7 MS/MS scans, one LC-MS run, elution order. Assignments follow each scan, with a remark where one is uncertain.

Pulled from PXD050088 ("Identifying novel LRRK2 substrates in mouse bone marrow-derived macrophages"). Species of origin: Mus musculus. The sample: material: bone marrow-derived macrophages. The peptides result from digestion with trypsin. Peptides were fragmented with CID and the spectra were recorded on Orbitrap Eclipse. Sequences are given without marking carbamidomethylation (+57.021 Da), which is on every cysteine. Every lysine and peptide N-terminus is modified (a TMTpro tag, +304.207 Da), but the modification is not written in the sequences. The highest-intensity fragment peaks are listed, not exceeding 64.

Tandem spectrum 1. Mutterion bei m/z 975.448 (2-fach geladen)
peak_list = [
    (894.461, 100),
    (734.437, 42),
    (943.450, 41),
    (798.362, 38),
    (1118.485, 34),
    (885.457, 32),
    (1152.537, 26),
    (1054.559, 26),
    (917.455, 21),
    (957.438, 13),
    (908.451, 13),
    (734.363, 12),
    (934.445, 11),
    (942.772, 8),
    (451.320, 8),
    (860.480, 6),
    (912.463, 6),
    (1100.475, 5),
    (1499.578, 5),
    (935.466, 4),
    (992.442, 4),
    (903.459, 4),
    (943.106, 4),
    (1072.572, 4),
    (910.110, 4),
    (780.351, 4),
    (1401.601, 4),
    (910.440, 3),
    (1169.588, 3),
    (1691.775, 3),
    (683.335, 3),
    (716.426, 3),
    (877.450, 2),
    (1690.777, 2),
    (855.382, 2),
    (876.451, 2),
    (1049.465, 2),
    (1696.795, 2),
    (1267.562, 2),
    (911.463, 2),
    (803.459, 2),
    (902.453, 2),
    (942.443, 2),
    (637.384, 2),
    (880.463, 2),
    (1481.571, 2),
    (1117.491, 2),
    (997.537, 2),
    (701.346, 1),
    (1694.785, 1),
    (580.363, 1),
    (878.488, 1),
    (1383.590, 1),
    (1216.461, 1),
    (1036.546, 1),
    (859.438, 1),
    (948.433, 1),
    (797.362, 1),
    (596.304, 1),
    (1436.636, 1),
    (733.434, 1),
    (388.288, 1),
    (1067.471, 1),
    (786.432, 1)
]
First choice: GSM(ox)SN(deam)GHGS(ph)PGEK 0.90
Formula: C64[13C]14H127N18[15N]4O31PS; Intensity explained: 51%; Bond coverage: 10 of 12; Observed mass: 1948.881 Da; Stretches of unproven order: G1-M3
Peak annotations:
451.320: y1
580.363: y2
596.304: b3
637.384: y3
683.335: b4
716.426: y4-H2O
734.363: b5-CH4SO
734.437: y4
780.351: b5-H2O
798.362: b5
803.459: y5-H3PO4
855.382: b6
860.480: y6-H3PO4
943.450: precursor-CH4SO++
992.442: b7
997.537: y7-H3PO4
1049.465: b8
1054.559: y8-H3PO4
1118.485: b9-H3PO4
1152.537: y8
1169.588: y9-H3PO4
1216.461: b9
1267.562: y9
1401.601: b12-H3PO4
1481.571: b12-H2O
1499.578: b12

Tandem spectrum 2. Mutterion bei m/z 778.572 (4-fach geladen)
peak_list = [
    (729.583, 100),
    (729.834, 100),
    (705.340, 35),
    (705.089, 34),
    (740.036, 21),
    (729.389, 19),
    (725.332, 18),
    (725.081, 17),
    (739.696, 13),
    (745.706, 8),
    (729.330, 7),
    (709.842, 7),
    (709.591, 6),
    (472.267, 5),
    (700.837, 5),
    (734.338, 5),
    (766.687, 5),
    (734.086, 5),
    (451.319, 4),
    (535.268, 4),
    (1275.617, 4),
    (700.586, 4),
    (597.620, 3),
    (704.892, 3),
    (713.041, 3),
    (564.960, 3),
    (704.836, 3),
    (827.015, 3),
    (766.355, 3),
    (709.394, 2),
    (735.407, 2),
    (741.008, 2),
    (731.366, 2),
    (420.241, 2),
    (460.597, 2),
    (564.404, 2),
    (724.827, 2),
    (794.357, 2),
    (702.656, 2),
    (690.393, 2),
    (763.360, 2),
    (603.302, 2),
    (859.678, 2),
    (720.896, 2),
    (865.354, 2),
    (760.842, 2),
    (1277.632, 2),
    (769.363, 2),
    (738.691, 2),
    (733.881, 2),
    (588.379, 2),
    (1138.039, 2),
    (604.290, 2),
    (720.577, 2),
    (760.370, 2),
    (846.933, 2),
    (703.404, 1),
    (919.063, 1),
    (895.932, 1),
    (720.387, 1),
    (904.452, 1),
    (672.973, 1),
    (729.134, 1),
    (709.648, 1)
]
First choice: DDS(ph)HS(ph)AEDS(ph)EDEKDDHK 0.85
Formula: C99[13C]21H189N26[15N]6O57P3; Intensity explained: 6%; Bond coverage: 8 of 16; Observed mass: 3110.259 Da; Stretches of unproven order: S3-S5, A6-D8, S9-D11, E12-D14
Peak annotations:
420.241: b1
451.319: y1
460.597: y6+++
535.268: b2
588.379: y2
597.620: y9+++
604.290: b3-H3PO4
690.393: y6++
702.656: y12+++
703.404: y3
846.933: y9-H3PO4++
859.678: y15+++
895.932: y9++
904.452: y10-H3PO4++

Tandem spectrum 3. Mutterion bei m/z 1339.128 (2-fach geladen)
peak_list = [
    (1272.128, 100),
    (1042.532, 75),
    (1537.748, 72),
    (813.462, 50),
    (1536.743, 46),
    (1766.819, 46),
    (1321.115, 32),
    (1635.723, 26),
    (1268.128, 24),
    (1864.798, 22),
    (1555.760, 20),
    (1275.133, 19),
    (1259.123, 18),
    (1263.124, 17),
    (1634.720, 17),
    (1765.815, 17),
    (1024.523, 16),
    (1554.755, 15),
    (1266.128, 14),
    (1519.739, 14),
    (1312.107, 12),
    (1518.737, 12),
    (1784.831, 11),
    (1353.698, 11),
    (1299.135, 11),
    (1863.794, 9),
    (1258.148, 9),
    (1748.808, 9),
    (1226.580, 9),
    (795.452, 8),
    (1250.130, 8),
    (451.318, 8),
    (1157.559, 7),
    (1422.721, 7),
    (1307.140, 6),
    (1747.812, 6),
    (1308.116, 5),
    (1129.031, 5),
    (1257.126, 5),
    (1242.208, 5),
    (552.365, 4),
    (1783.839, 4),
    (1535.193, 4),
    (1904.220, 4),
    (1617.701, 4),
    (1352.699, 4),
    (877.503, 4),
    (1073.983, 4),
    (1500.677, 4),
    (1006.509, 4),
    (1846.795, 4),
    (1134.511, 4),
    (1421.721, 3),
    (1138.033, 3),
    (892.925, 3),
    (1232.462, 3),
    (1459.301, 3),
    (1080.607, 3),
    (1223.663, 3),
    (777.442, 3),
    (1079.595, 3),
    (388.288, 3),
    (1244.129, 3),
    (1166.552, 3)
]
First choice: SSLRETTGSES(ph)DGGDSSSTK selected as M+1 0.90
Formula: C91[13C]14H177N26[15N]4O48P; Intensity explained: 52%; Bond coverage: 9 of 19; Observed mass: 2676.241 Da (M+1 peak); Stretches of unproven order: S1-E5, G8-S9, G13-D15
Peak annotations:
451.318: y1
552.365: y2
795.452: y5-H2O
813.462: y5
877.503: b5
1024.523: y8-H2O
1042.532: y8
1079.595: b7
1080.607: b7 13C
1157.559: y9
1223.663: b9
1226.580: y10-H3PO4
1352.699: b10
1353.698: b10 13C
1421.721: b11-H3PO4
1422.721: b11-H3PO4 13C
1536.743: b12-H3PO4
1537.748: b12-H3PO4 13C
1617.701: b12-NH3
1634.720: b12
1635.723: b12 13C
1765.815: b15-H3PO4
1766.819: b15-H3PO4 13C
1863.794: b15
1864.798: b15 13C

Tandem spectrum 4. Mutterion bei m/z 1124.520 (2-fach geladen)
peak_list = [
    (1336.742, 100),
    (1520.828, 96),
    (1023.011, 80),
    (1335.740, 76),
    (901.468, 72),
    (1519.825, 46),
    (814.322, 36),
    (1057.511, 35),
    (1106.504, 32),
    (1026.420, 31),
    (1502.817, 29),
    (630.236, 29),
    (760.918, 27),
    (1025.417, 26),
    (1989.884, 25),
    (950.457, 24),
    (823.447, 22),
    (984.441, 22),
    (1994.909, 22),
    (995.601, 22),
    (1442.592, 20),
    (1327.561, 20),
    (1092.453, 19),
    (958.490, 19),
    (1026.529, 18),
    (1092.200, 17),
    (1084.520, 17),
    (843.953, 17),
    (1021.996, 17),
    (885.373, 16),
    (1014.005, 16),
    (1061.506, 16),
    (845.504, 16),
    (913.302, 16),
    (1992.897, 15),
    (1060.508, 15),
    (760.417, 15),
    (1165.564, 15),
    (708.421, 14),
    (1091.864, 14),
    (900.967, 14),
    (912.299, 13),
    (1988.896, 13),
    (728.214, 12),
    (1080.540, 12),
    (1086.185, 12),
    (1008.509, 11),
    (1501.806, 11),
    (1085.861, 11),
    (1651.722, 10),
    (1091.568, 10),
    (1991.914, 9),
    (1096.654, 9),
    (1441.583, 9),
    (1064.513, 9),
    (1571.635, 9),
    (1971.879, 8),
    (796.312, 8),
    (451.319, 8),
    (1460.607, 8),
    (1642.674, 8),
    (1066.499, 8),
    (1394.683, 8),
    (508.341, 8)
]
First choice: EEKEPNPSPS(ph)DNES selected as M+1 0.70; or EEKEPNPSPSDNES(ph) selected as M+1 0.10
Positional isomers that this scan does not fully resolve.
Observed mass: 2247.025 Da (M+1 peak)
Peak annotations for the leading candidate:
630.236: y6-H3PO4
728.214: y6
760.417: b8++
760.918: b8++ 13C
814.322: y8-H3PO4
900.967: b11-H3PO4++
901.468: b11-H3PO4++ 13C
912.299: y8
913.302: y8 13C
995.601: b3
1025.417: y10-H3PO4
1026.420: y10-H3PO4 13C
1335.740: b6
1336.742: b6 13C
1501.806: b8-H2O
1502.817: b8-H2O 13C
1519.825: b8
1520.828: b8 13C

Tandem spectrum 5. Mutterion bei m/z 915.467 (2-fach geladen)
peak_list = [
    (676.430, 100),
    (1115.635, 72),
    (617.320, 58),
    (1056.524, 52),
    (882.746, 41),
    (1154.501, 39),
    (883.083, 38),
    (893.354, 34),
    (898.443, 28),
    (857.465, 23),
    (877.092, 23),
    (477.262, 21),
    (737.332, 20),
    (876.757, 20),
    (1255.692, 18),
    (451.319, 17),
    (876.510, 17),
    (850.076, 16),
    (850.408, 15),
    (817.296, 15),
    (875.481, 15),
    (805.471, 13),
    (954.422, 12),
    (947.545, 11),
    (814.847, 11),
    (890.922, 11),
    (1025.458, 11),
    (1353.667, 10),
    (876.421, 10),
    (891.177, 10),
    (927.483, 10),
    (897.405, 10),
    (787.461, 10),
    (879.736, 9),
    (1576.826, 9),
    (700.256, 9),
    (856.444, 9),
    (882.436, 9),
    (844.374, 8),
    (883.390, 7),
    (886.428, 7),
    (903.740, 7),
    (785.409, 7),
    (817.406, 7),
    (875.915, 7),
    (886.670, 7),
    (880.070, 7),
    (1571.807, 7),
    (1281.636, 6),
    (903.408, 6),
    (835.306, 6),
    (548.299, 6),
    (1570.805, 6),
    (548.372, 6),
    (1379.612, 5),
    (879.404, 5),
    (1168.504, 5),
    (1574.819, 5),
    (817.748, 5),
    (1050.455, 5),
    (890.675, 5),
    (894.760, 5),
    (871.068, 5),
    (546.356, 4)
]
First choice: GDAS(ph)PAAAEPGAK 0.99
Formula: C63[13C]14H127N16[15N]4O28P; Intensity explained: 51%; Bond coverage: 8 of 12; Observed mass: 1828.919 Da; Stretches of unproven order: G1-D2, P5-A6, P10-A12
Peak annotations:
451.319: y1
477.262: b2
548.299: b3
617.320: b4-H3PO4
676.430: y4
785.409: b6-H3PO4
787.461: y5-H2O
805.471: y5
856.444: b7-H3PO4
876.510: y6
883.390: b6
927.483: b8-H3PO4
947.545: y7
954.422: b7
1025.458: b8
1056.524: b9-H3PO4
1115.635: y9
1154.501: b9
1255.692: y11-H3PO4
1281.636: b12-H3PO4
1353.667: y11
1379.612: b12

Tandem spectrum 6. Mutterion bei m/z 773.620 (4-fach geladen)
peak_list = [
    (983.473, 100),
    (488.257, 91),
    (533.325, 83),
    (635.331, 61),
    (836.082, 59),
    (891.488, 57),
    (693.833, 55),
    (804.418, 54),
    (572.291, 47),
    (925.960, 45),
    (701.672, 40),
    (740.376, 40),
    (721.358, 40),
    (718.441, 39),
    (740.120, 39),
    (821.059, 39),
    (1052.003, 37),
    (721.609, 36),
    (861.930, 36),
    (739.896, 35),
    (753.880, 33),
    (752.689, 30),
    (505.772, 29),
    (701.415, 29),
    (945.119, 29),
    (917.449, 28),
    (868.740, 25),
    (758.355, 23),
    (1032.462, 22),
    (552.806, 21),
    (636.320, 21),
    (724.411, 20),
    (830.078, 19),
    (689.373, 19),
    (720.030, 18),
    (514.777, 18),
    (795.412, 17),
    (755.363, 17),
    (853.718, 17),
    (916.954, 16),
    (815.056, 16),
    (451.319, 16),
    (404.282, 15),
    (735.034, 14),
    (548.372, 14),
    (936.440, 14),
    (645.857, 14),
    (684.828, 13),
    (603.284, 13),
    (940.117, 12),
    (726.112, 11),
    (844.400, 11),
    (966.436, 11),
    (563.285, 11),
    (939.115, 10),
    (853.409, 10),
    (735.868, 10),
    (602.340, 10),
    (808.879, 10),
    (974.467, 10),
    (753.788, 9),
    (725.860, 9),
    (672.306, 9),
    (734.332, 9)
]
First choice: CVEEAYSLLNEYGDDMYGPEK selected as M+1 0.35
Observed mass: 3090.451 Da (M+1 peak)
Peak annotations:
451.319: y1
505.772: y6-H2O++
514.777: y6++
563.285: y7-H2O++
572.291: y7++
974.467: y14++

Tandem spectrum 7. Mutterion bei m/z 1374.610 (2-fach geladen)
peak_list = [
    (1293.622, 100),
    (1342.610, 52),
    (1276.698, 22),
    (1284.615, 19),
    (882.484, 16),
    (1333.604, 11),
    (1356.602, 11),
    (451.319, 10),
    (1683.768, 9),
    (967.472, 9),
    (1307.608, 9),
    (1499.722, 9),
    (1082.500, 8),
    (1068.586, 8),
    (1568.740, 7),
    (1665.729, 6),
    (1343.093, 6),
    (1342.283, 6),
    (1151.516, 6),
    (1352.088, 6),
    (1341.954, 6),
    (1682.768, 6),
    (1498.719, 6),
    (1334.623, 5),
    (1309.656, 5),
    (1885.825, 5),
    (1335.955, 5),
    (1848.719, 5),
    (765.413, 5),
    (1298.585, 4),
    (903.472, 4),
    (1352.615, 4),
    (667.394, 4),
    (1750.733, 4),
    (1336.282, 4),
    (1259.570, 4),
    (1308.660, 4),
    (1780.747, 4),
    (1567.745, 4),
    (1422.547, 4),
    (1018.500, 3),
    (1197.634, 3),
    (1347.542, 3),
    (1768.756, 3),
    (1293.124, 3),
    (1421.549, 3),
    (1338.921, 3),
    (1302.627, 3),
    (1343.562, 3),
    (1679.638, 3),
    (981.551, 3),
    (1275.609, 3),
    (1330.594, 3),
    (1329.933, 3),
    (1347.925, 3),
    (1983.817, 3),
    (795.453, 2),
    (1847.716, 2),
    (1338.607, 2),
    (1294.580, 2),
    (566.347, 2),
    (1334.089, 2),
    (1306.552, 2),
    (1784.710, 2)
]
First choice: M(ox)LAESDDS(ph)GDEESVSQTDK selected as M+1 0.99
Formula: C95[13C]14H178N23[15N]4O50PS; Intensity explained: 33%; Bond coverage: 13 of 18; Observed mass: 2747.205 Da (M+1 peak); Stretches of unproven order: M1-E4, S5-D6, G9-D10
Peak annotations:
451.319: y1
566.347: y2
667.394: y3
765.413: b4
795.453: y4
882.484: y5
903.472: b6-CH4SO
967.472: b6
981.551: y6
1018.500: b7-CH4SO
1068.586: y7
1082.500: b7
1151.516: b8-H3PO4
1197.634: y8
1308.660: y9-H2O
1309.656: y9-H2O 13C
1421.549: b10
1422.547: b10 13C
1498.719: y11
1499.722: y11 13C
1567.745: y12-H3PO4
1568.740: y12-H3PO4 13C
1665.729: y12
1679.638: b12
1682.768: y13-H3PO4
1683.768: y13-H3PO4 13C
1780.747: y13
1847.716: b14-H2O
1848.719: b14-H2O 13C